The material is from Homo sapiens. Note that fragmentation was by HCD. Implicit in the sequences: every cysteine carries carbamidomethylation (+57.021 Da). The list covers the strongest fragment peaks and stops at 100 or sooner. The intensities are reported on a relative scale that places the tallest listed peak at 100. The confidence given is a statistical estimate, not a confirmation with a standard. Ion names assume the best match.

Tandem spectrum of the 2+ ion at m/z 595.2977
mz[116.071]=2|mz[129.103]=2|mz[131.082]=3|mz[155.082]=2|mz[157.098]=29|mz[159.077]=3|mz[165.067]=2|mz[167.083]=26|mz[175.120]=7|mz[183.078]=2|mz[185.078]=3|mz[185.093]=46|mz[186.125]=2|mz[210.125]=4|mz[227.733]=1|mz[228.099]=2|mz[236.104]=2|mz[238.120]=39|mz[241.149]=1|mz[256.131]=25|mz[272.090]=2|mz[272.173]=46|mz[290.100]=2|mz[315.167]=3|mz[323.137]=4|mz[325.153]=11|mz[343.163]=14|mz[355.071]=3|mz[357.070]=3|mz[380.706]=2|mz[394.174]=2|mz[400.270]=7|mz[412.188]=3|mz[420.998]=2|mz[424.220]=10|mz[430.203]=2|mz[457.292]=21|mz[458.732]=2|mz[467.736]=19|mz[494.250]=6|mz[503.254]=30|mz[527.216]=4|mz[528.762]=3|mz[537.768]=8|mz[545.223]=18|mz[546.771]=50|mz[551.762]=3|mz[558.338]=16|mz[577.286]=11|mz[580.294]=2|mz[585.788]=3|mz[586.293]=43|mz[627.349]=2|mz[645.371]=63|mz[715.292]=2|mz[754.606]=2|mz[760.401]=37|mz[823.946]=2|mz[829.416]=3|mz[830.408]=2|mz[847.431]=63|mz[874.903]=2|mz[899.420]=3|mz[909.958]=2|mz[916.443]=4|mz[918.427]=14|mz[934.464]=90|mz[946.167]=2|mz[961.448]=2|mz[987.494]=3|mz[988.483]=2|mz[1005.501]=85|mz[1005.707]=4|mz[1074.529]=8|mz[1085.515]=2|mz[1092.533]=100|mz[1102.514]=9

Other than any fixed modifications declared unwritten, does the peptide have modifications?
No modifications to list.

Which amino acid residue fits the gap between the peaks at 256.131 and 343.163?
Delta = 87.032; match: serine (S) (residue mass 87.032).

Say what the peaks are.
y1 +R (175.120), y2 +P (272.173), y3 +K (400.270), y4 +G (457.292), y5 +T (558.338), y6 +S (645.371), y7 +D (760.401), y7^2 (380.706), y8 +S (847.431), y8^2 (424.220), y9 +S (934.464), y9^2 (467.736), y10 +A (1005.501), y10^2 (503.254), y11 +S (1092.533), y11^2 (546.771), b2 +PS (185.093), b3 +A (256.131), b4 +S (343.163), b6 +SD (545.223), b10 (918.427), y8-18 (829.416), y8-17 (830.408), y9-18^2 (458.732), y10-18 (987.494), y10-17 (988.483), y10-18^2 (494.250), y11-18 (1074.529), y11-18^2 (537.768), b2-18 (167.083), b3-18 (238.120), b4-18 (325.153), b5-18 (412.188), b6-18 (527.216), b8-18 (715.292), a2 (157.098), a4 (315.167), prec-18^2 (586.293), internal-SA-28 (131.082), internal-SA (159.077), internal-GK (186.125), internal-SSD-18 (272.090), internal-SSD (290.100)

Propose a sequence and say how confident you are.
PSASSDSTGKPR
Assignment confidence: secure